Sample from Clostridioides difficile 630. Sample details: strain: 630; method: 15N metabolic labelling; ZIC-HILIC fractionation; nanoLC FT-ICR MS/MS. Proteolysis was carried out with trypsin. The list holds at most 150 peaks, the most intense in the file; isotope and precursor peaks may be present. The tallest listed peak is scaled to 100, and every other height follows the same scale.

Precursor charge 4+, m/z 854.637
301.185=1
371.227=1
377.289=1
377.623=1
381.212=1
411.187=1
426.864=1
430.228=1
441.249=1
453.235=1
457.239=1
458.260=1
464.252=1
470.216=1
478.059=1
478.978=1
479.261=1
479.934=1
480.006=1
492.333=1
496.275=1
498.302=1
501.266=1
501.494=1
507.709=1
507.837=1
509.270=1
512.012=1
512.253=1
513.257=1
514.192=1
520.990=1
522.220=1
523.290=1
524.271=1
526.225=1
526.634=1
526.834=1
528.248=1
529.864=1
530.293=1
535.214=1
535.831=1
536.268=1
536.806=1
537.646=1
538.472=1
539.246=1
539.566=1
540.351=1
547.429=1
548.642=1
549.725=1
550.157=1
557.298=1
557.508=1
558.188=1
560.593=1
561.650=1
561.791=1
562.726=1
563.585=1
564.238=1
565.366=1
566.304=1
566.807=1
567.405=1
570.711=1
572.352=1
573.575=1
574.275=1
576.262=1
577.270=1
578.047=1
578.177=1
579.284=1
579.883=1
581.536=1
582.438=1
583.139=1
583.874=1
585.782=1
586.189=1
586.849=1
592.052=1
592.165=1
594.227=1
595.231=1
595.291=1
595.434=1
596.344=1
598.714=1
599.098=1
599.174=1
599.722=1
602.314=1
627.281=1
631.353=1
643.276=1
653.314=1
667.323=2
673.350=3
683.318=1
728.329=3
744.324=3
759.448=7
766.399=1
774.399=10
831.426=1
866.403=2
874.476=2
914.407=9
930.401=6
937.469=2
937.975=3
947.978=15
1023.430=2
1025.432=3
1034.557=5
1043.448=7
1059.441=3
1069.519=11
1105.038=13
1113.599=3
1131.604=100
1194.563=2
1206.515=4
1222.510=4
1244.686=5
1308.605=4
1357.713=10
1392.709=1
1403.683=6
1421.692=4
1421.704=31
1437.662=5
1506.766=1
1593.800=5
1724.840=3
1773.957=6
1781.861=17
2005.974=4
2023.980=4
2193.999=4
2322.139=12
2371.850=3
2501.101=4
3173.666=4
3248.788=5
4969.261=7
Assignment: LLHDGMPSTEENLKDAAAGENYEWTDM(+15.99)YAK
How sure: 0.25
Lower-ranked matches: LLHDGMPSTEENLKDAAAGENYEW(+15.99)TDMYAK (0.20); LLHDGM(+15.99)PSTEENLKDAAAGENYEWTDMYAK (0.10)
Measured neutral mass: 3414.519 Da
Ions assigned (best match):
381.212 y3
464.252 y4-CH4SO
479.261 b4
528.248 y4
643.276 y5
667.323 b6
744.324 y6
866.403 y7-CH4SO
930.401 y7
1059.441 y8
1222.510 y9
1437.662 b13
2193.999 b21
2501.101 y22-CH4SO